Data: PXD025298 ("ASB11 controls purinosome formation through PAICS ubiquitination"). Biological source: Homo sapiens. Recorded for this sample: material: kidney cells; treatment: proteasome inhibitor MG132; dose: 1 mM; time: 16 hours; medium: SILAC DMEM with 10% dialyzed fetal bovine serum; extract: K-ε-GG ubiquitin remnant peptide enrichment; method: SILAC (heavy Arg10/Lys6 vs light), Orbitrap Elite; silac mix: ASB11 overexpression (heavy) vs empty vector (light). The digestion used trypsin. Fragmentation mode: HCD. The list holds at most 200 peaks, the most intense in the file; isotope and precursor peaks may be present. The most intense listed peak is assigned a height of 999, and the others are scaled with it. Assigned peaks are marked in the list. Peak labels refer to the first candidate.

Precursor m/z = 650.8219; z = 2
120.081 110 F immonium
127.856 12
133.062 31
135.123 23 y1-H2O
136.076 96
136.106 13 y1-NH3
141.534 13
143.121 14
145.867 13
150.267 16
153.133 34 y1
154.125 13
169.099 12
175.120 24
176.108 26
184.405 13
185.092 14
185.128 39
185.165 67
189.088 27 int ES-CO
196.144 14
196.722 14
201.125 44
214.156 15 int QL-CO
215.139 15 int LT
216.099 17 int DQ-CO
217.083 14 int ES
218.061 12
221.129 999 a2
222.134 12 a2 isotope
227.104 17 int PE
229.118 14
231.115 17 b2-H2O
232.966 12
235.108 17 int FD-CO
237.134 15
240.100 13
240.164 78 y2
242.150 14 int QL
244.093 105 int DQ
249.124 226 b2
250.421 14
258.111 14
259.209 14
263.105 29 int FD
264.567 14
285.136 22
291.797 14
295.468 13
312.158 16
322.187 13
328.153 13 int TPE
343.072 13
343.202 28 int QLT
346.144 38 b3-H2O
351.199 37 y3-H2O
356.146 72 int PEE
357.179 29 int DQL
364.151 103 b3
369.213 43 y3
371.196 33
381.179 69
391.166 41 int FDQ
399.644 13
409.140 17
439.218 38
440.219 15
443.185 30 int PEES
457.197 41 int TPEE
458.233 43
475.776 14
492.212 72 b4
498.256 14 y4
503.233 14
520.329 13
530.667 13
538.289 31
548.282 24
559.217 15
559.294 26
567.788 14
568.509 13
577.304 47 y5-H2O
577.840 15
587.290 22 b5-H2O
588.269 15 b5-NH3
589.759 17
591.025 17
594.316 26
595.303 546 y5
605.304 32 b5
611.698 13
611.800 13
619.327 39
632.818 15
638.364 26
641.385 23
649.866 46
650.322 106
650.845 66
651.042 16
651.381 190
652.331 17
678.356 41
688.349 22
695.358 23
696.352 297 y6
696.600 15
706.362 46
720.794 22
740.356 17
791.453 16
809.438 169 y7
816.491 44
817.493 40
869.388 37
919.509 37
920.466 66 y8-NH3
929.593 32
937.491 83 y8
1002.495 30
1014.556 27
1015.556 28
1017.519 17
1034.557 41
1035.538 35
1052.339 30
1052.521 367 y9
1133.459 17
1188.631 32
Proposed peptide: TFDQLTPEESK[Label:13C(6)] (prob. 0.99)
Molecular formula: C50[13C]6H87N13O22 | Calculated monoisotopic mass: 1299.6290 Da | Precursor error: +0.2 ppm | Bond coverage: 9 of 10 | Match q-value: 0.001 | Source protein: Calumenin (CALU, O43852) | Protein positions: 60-70 | Taxon: Homo sapiens | Neutral mass: 1299.629 Da | Order not shown by the fragments: T1-F2